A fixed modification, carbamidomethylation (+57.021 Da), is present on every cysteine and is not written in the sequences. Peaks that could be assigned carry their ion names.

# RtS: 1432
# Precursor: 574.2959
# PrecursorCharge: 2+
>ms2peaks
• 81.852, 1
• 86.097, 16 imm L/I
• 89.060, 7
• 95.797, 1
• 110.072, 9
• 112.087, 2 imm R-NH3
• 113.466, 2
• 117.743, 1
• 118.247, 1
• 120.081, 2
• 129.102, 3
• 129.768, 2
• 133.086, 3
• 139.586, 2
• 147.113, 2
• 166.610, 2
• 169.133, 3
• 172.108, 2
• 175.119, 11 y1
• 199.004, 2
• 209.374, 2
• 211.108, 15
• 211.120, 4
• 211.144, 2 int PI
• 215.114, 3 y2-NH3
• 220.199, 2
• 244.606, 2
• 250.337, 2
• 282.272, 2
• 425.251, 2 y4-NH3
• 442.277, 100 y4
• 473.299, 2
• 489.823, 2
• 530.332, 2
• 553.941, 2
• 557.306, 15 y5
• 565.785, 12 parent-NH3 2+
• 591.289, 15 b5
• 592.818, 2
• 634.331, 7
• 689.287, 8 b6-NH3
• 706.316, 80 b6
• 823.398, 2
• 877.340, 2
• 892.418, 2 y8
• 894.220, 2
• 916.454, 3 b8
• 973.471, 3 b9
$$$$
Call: RVGYDDPIGR - firm
Elemental formula: C49H78N16O16; Matched intensity: 74%; Protein's organism: Cupriavidus necator; Order not fixed by the main ion series: R1-V2, G3-D5, P7-I8

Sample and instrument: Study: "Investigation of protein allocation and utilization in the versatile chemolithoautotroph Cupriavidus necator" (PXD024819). Derived from Cupriavidus necator H16. The proteins were cleaved with trypsin. Mass spectrometer: Q Exactive HF. Fragmentation method: HCD.